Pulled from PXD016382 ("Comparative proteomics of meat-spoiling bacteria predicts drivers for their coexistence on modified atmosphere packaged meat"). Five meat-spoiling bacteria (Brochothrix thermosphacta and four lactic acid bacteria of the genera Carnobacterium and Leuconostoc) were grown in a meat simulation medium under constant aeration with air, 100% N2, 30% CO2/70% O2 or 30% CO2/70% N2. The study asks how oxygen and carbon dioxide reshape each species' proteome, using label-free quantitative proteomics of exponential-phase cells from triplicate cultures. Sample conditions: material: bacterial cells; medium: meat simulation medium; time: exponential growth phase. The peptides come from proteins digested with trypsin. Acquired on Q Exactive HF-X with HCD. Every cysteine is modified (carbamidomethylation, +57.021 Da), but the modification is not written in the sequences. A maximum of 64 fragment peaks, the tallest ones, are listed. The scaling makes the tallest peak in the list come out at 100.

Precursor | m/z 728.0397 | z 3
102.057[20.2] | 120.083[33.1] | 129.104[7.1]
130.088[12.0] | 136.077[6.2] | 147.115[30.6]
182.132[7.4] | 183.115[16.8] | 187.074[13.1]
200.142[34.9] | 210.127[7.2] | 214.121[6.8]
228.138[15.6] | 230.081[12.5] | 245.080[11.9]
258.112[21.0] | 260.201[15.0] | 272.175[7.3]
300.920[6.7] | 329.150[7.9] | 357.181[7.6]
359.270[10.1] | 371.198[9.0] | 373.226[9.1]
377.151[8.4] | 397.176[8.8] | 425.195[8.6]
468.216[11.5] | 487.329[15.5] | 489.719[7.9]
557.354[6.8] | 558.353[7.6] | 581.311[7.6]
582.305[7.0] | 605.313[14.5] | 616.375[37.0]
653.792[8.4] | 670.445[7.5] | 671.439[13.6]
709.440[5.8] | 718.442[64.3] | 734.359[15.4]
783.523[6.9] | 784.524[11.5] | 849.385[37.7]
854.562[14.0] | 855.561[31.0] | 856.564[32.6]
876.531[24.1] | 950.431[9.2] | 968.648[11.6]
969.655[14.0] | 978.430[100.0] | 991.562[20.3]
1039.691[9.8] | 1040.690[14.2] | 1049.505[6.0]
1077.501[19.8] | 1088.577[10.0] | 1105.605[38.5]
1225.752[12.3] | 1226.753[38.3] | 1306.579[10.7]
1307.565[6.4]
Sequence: LRGYDEDEVNDFLEQVIK
Confidence: 99%
Mass error: +17.5 ppm | Intensity explained: 61% | Bond coverage: 12 of 17 | Neutral mass: 2181.097 Da | Order not shown by the fragments: L1-D5, F12-L13
Fragment annotation: immonium E at 102.057 | immonium F at 120.083 | y1-H2O at 129.104 | y1-NH3 at 130.088 | immonium Y at 136.077 | y1 at 147.115 | QV-CO internal at 200.142 | VN internal at 214.121 | QV internal at 228.138 | ND internal at 230.081 | DE internal at 245.080 | EQ internal at 258.112 | y2 at 260.201 | VND internal at 329.150 | EQV internal at 357.181 | y3 at 359.270 | LEQ internal at 371.198 | NDF internal at 377.151 | b7^2+ at 425.195 | y4 at 487.329 | b8^2+ at 489.719 | b5 at 605.313 | y5 at 616.375 | b11^2+ at 653.792 | b6 at 734.359 | b7 at 849.385 | y7 at 876.531 | a8 at 950.431 | b8 at 978.430 | y8 at 991.562 | a9 at 1049.505 | b9 at 1077.501 | y9-NH3 at 1088.577 | y9 at 1105.605 | b11 at 1306.579